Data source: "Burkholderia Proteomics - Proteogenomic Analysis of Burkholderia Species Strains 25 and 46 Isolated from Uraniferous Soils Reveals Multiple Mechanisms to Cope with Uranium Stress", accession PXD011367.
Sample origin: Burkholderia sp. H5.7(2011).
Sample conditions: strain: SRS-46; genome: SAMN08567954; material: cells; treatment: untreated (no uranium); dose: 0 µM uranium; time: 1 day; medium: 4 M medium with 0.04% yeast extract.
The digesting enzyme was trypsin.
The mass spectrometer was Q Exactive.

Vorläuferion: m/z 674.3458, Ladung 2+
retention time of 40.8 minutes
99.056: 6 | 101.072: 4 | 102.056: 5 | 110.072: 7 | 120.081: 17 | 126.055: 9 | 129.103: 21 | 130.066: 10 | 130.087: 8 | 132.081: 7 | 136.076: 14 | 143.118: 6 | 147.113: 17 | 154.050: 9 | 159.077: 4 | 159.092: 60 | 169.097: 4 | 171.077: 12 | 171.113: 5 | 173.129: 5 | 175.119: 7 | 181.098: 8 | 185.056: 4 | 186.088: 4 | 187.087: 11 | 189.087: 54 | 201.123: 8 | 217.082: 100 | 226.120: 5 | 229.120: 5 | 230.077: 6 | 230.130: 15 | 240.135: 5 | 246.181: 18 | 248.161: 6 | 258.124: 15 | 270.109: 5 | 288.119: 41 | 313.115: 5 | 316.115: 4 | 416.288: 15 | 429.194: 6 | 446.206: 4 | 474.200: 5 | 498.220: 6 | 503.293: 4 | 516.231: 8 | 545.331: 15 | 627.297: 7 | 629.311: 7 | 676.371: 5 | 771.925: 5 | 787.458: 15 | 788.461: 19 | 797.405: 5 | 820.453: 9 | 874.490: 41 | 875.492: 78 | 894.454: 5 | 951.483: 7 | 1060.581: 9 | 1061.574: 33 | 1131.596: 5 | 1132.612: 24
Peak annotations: 147.113 y1 +K | 246.181 y2 +V | 416.288 y4 +GI | 545.331 y5 +E | 787.458 y7 +LE | 874.490 y8 +S | 1131.596 y10 +AW | 217.082 b2 +SE | 288.119 b3 +A | 474.200 b4 +W | 129.103 y1-H2O | 130.087 y1-NH3 | 270.109 b3-H2O | 189.087 a2 | 446.206 a4 | 143.118 GI-CO internal | 171.113 GI internal | 173.129 SL-CO internal | 201.123 SL internal | 230.130 AW-CO internal | 258.124 AW internal | 316.115 EEG internal | 102.056 imm(E) | 159.092 imm(W)
Best candidate: SEAWSLEEGIVK
Conf.: secure, 99%
Close rivals: none close
PTMs: none | Monoisotopic mass: 1346.6718 Da | Bond coverage: 8 of 11 | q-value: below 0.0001 | Precursor neutral mass: 1346.677 Da